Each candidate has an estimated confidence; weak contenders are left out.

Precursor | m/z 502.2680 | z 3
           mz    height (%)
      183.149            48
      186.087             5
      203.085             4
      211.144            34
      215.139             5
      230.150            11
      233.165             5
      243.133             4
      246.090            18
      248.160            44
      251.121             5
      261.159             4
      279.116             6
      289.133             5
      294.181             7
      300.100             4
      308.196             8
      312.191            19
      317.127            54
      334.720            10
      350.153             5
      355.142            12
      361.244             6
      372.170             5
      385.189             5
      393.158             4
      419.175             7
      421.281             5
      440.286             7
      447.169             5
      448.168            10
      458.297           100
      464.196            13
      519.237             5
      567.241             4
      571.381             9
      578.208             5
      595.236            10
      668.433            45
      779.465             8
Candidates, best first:
1. MNAMFLEPLPITK: 0.99
Modifications: none; Formula: C69H113N15O18S2; Explained intensity: 93%; Backbone bonds with an ion: 9 of 12; Protein match: D-xylose-binding periplasmic protein (xylF, Q5LV41); Protein positions: 301-313; Species: Ruegeria pomeroyi; Precursor neutral mass: 1503.782 Da; Order not shown by the fragments: M1-N2, L6-E7, T12-K13
Peak identities: 183.15 is PL-CO internal | 186.09 is NA internal | 203.09 is AM internal | 211.14 is PL internal | 215.14 is IT internal | 230.15 is y2-H2O | 233.17 is FL-CO internal | 243.13 is LE internal | 246.09 is b2 | 248.16 is y2 | 251.12 is MF-CO internal | 261.16 is FL internal | 279.12 is MF internal | 289.13 is a3 | 294.18 is PIT-H2O internal | 300.10 is b3-NH3 | 308.20 is PLP internal | 312.19 is PIT internal | 317.13 is b3 | 334.72 is y6(2+) | 350.15 is AMF internal | 361.24 is y3 | 421.28 is PLPI internal | 440.29 is y4-H2O | 448.17 is b4 | 458.30 is y4 | 464.20 is NAMF internal | 567.24 is a5 | 571.38 is y5 | 578.21 is b5-NH3 | 595.24 is b5 | 668.43 is y6 | 779.47 is y7-H2O

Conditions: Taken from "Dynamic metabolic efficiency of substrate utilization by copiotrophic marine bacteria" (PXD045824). The study's record names Alteromonas macleodii and Ruegeria pomeroyi DSS-3. Sample details: strain: DSS-3; material: cells; medium: glucose + acetate. Digestion: trypsin. Note that the instrument was Orbitrap Fusion.